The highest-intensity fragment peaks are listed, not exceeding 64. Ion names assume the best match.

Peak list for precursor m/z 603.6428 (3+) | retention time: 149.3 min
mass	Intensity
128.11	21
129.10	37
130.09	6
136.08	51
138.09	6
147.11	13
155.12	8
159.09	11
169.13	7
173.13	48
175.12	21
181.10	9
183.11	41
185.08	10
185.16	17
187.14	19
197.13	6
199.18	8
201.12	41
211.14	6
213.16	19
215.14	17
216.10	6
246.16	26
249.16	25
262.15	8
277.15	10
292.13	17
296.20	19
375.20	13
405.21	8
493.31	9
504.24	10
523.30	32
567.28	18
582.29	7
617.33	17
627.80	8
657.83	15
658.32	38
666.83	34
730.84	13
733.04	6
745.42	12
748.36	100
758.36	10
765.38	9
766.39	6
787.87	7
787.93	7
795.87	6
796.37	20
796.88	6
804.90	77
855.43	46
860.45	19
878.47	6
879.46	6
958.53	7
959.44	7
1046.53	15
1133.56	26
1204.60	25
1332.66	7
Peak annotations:
* 175.12 = y1 +R
* 246.16 = y2 +A
* 375.20 = y3 +E
* 504.24 = y4 +E
* 617.33 = y5 +L
* 745.42 = y6 +K
* 860.45 = y7 +D
* 1046.53 = y8 +W
* 1133.56 = y9 +S
* 567.28 = y9++
* 1204.60 = y10 +A
* 1332.66 = y11 +Q
* 666.83 = y11++
* 748.36 = y12++ +Y
* 804.90 = y13++ +L
* 855.43 = y14++ +T
* 201.12 = b2 +VT
* 657.83 = y11-H2O++
* 658.32 = y11-NH3++
* 183.11 = b2-H2O
* 296.20 = b3-H2O
* 173.13 = a2
* 187.14 = TL-CO internal
* 197.13 = TL-H2O internal
* 215.14 = TL internal
* 249.16 = LY-CO internal
* 277.15 = LY internal
* 292.13 = YQ internal
* 405.21 = LYQ internal
* 136.08 = Imm-Y
* 159.09 = Imm-W
Best candidate: VTLYQASWDKLEEAR - confident
Calculated monoisotopic mass: 1807.9105 Da; Error: -2.1 ppm; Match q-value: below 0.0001; From protein: SD03094p (mop, Q960G3); Protein's organism: Drosophila melanogaster; Observed mass: 1807.907 Da

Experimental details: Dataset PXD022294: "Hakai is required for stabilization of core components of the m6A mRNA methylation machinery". Species sampled: Drosophila melanogaster. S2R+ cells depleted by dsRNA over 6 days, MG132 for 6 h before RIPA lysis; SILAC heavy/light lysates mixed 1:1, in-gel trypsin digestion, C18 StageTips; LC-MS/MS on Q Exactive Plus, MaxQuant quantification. Conditions of this sample: strain: S2R+; material: cells; genotype: control knockdown (lacZ dsRNA). The peptides come from proteins digested with trypsin. Fragmentation by HCD; spectra measured on Q Exactive Plus.